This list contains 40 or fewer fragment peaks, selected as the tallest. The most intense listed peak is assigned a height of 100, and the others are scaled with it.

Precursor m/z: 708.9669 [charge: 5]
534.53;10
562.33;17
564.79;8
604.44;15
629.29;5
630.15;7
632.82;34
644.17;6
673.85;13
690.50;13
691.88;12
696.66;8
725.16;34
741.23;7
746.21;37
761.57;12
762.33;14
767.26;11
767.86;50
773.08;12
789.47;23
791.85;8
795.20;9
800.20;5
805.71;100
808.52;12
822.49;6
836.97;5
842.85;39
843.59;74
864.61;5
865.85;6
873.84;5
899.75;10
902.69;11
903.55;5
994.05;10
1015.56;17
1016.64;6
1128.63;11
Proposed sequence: none found

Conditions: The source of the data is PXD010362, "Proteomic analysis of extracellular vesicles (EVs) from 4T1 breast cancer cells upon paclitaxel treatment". The biological material was derived from Mus musculus. The sample: strain: 4T1; material: extracellular vesicles; treatment: vehicle (cremophor); time: 72 h; medium: EV-depleted medium with 5% FBS. Instrument: LTQ Orbitrap Elite. MS2 resolution: low (0.5 m/z tolerance).